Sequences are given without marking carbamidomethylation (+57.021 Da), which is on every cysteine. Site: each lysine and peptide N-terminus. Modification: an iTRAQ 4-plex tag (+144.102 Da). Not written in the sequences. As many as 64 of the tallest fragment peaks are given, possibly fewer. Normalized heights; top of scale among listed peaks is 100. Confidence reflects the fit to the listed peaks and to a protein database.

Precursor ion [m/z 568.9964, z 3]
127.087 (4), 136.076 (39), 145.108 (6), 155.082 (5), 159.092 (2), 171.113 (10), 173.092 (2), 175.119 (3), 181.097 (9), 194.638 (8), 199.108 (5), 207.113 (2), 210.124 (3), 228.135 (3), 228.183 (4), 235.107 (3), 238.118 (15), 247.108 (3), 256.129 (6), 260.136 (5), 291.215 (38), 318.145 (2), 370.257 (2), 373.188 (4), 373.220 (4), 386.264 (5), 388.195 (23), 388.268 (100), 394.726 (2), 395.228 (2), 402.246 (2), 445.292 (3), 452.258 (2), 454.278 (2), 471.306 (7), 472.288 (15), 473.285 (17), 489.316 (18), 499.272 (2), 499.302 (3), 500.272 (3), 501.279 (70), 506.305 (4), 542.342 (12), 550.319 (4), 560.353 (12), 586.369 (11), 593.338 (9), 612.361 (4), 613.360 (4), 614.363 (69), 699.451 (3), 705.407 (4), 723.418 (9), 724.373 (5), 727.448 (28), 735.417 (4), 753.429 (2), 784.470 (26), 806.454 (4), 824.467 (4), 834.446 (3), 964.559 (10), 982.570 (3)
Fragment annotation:
m/z 291.215: y1 +K
m/z 388.268: y2 +P
m/z 194.638: y2^2
m/z 489.316: y3 +T
m/z 560.353: y4 +A
m/z 723.418: y5 +Y
m/z 824.467: y6 +T
m/z 260.136: b1 +D
m/z 388.195: b2 +Q
m/z 501.279: b3 +L
m/z 614.363: b4 +L
m/z 727.448: b5 +L
m/z 784.470: b6 +G
m/z 982.570: b8 +PT
m/z 370.257: y2-18
m/z 471.306: y3-18
m/z 472.288: y3-17
m/z 542.342: y4-18
m/z 705.407: y5-18
m/z 806.454: y6-18
m/z 452.258: y7-18^2
m/z 964.559: b8-18
m/z 473.285: a3
m/z 586.369: a4
m/z 699.451: a5
m/z 127.087: internal GP-28
m/z 155.082: internal GP
m/z 171.113: internal LG
m/z 173.092: internal AT
m/z 181.097: internal PT-18
m/z 199.108: internal PT
m/z 207.113: internal YA-28
m/z 235.107: internal YA
m/z 238.118: internal GPT-18
m/z 256.129: internal GPT
m/z 136.076: imm(Y)
m/z 145.108: cleaved tag
Putative peptide: DQLLLGPTYATPK (0.99)
Mods: only the fixed ones
Chemical formula: C73[13C]6H129N17[15N]2O22
Monoisotopic mass: 1703.9702 Da
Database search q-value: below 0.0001
Protein: Trifunctional enzyme subunit beta, mitochondrial (Hadhb, Q99JY0)
Location: 350-362
Organism: Mus musculus
Order taken from the database: none

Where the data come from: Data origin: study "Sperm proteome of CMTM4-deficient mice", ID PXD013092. Sample source (organism): Mus musculus. Experimental condition: material: sperm; itraq mix: Cmtm4 knockout and wild type. The protease used was trypsin. Acquisition was done on Q Exactive.